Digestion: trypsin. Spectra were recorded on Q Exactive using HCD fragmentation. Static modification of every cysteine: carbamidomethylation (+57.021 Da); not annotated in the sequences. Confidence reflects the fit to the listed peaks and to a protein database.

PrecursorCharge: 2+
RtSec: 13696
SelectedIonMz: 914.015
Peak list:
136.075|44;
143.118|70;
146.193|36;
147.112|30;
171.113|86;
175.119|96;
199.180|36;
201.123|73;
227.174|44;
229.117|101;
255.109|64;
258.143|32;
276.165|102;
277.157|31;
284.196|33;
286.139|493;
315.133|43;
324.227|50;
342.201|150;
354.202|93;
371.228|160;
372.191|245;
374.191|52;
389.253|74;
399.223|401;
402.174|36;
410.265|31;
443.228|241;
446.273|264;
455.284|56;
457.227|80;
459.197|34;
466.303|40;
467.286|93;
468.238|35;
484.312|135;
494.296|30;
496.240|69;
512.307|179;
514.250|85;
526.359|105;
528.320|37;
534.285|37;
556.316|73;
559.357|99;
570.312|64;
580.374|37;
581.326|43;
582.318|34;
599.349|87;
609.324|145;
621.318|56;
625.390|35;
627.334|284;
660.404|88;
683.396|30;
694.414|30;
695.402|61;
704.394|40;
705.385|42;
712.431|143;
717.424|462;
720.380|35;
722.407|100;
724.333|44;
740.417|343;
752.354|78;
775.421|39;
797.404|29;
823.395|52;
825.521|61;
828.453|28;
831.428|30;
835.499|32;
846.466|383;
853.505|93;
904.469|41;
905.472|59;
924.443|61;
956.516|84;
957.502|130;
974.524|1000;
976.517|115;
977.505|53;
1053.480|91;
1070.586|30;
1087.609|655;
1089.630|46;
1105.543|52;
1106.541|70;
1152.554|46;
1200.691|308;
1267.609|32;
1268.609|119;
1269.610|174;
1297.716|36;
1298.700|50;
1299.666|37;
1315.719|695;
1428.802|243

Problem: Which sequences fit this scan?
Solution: GLDLLDLIQEGTLGLTR (almost certain)

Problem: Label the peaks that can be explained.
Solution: a2 (143.118) | b2 (171.113) | y1 (175.119) | internal LL-28 (199.180) | internal LD-28 (201.123) | internal LL (227.174) | internal LD (229.117) | a3 (258.143) | y2 (276.165) | internal LGL (284.196) | b3 (286.139) | internal LDL (342.201) | a4 (371.228) | y3 (389.253) | b4 (399.223) | y4 (446.273) | internal LDLL (455.284) | internal DLLD (457.227) | a5 (484.312) | b5-18 (494.296) | b5 (512.307) | y5 (559.357) | b6-18 (609.324) | b6 (627.334) | y6 (660.404) | y7 (717.424) | b7-18 (722.407) | b7 (740.417) | y8-18 (828.453) | y8 (846.466) | b8 (853.505) | y9-18 (956.516) | y9-17 (957.502) | y9 (974.524) | y10-17 (1070.586) | y10 (1087.609) | y11 (1200.691) | y12-18 (1297.716) | y12-17 (1298.700) | y12 (1315.719) | y13 (1428.802)

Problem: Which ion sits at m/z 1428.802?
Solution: At m/z 1428.802 the ion is y13, which denotes the last 13 residues (LDLIQEGTLGLTR), charge 1+.

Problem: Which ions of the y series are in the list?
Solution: y1, y2, y3, y4, y5, y6, y7, y8, y9, y10, y11, y12 and y13.

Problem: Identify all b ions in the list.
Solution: b2, b3, b4, b5, b6, b7 and b8.

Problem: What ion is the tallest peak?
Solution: The ion y9 accounts for m/z 974.524: the last 9 residues (QEGTLGLTR), charge 1+.